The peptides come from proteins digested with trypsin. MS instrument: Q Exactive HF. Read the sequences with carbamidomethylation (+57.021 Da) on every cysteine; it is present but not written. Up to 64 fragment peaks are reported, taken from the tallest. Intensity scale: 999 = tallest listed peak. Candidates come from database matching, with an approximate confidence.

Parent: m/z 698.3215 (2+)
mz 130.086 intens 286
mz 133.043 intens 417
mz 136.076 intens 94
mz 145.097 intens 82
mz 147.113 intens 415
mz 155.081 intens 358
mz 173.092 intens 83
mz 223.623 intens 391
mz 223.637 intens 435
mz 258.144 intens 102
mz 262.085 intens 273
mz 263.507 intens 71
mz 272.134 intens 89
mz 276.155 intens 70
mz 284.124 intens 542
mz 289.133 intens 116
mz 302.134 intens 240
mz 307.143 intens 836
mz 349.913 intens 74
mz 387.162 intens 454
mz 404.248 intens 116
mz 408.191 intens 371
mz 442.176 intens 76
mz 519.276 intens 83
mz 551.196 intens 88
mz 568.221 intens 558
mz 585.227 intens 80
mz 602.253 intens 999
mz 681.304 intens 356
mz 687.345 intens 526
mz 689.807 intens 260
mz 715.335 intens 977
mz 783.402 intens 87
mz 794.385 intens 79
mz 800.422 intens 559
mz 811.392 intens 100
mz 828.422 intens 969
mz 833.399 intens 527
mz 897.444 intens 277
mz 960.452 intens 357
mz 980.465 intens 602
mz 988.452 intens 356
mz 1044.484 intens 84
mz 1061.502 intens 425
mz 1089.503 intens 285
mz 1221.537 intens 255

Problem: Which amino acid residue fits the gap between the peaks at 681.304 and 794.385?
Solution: It works out to 113.081, which fits leucine or isoleucine (L/I) (residue mass 113.084).

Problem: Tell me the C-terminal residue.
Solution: Lysine, K.

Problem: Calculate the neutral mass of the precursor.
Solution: The neutral mass is 1394.628 Da, from (m/z − 1.00728) × 2.

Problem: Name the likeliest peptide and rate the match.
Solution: RDDTNILCTCK
Est. probability: 0.99
Runners-up: n/a

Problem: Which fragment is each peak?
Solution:
| m/z | ion |
|---|---|
| 130.086 | y1-NH3+ |
| 133.043 | imm. C(cam) |
| 147.113 | y1+ |
| 262.085 | internal-CT |
| 272.134 | b2+ |
| 289.133 | y2-H2O+ |
| 307.143 | y2+ |
| 387.162 | b3+ |
| 408.191 | y3+ |
| 551.196 | y4-NH3+ |
| 568.221 | y4+ |
| 585.227 | b5-NH3+ |
| 602.253 | b5+ |
| 681.304 | y5+ |
| 687.345 | a6+ |
| 689.807 | precursor-NH3++ |
| 715.335 | b6+ |
| 794.385 | y6+ |
| 800.422 | a7+ |
| 811.392 | b7-NH3+ |
| 828.422 | b7+ |
| 960.452 | a8+ |
| 988.452 | b8+ |
| 1061.502 | a9+ |
| 1089.503 | b9+ |

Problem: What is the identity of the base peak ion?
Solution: m/z 602.253 is identified as b5+, representing the first 5 residues (RDDTN), charge 1+.

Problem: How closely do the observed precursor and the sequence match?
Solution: +0.2 ppm, based on a calculated m/z of 698.3214.

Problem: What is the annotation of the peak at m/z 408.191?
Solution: The annotation at m/z 408.191 is y3+, which stands for the last 3 residues (TCK), charge 1+.

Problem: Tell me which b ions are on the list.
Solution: b2, b3, b5, b6, b7, b8 and b9.